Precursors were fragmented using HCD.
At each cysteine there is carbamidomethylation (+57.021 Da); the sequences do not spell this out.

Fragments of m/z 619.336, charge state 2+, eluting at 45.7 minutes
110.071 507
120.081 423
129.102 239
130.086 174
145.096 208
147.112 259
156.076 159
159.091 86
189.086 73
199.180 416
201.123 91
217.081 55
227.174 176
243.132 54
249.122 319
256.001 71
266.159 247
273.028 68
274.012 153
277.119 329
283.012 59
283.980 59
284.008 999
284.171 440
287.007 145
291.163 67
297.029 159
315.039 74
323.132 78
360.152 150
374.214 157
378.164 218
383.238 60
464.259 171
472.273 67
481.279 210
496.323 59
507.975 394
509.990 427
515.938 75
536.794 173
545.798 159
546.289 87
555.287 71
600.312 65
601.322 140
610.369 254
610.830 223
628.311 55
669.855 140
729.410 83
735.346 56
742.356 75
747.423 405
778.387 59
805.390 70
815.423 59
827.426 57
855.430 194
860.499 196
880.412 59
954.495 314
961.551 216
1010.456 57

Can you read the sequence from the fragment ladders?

A precursor at m/z 619.336 with charge 2+ means a neutral mass of 1236.657 Da.

y series, C-terminal end first, starting from the mass of water plus a proton (19.018):
y1 147.112: +128.094 = K
y2 284.171: +137.059 = H
y3 383.238: +99.067 = V
y4 496.323: +113.085 = L/I
y5 610.369: +114.046 = N
y6 747.423: +137.054 = H
y7 860.499: +113.076 = L/I
y8 961.551: +101.052 = T
From the final y ion to the full peptide (MH+): 276.11 = a gap consistent with E + F

The b ladder begins at 1.007 (a proton) and is read from the N-terminus:
b2 277.119: +276.112 = a gap consistent with E + F
b3 378.164: +101.045 = T
b5 628.311: +250.147 = a gap consistent with H + L/I
b6 742.356: +114.045 = N
b7 855.430: +113.074 = L/I
b8 954.495: +99.065 = V
Between the last b ion and the whole peptide (MH+ - H2O): 265.16 = a gap consistent with H + K

Combined: <gap 276.112>TLHNLVHK. These steps give only the mass of each gap. L = Leu or Ile.

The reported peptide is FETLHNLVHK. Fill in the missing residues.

276.112 = FE (calculated 276.111)
Peptide mass: 1236.662 Da (calculated).

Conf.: 99%
Explained peaks: y1 = 147.112, y2 = 284.171, y3 = 383.238, y4 = 496.323, y5 = 610.369, y6 = 747.423, y6^2 = 374.214, y7 = 860.499, y8 = 961.551, y8^2 = 481.279, y9^2 = 545.798, b2 = 277.119, b3 = 378.164, b5 = 628.311, b6 = 742.356, b7 = 855.430, b8 = 954.495, b9^2 = 546.289, y1-H2O = 129.102, y1-NH3 = 130.086, y2-H2O = 266.159, y8-H2O^2 = 472.273, y9-H2O^2 = 536.794, b3-H2O = 360.152, a2 = 249.122, a5 = 600.312, p-NH3^2 = 610.830, int HNLV = 464.259, H immonium = 110.071, F immonium = 120.081